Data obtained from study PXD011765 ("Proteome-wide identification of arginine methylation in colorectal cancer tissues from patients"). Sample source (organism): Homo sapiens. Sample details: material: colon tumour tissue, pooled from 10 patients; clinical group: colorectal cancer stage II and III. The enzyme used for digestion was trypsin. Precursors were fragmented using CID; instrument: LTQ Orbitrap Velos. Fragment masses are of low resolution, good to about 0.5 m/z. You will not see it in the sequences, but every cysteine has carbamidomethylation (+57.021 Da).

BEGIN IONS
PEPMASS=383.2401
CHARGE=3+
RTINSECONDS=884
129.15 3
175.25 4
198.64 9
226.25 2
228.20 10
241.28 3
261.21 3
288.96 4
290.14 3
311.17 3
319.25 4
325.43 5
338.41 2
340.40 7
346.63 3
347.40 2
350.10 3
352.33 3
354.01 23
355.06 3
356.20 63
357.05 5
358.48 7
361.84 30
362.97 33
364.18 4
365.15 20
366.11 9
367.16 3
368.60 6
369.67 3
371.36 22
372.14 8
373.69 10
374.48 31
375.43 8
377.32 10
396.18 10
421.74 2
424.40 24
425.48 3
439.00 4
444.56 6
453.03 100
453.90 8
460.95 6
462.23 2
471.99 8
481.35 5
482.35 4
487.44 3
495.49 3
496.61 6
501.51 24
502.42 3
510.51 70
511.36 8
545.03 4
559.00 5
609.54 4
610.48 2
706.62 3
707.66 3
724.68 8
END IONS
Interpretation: RAPVPVR[Methyl]GGPK (very strong)
PTMs: methylation on R7 | Theoretical neutral mass: 1146.6986 Da | Precursor error: -0.1 ppm | Intensity explained: 32% | Cleavages seen: 6 of 10 | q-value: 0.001 | Taxon: Homo sapiens | Neutral mass: 1146.698 Da | Residues the ladder does not order: R1-A2, P5-R7
Peak assignments:
b2: 228.20
b3: 325.43
y4: 358.48
y7(2+): 362.97
b7(2+): 396.18
b4 or b8(2+): 424.40
b9(2+): 453.03
y9(2+): 460.95
b10(2+): 501.51
y7: 724.68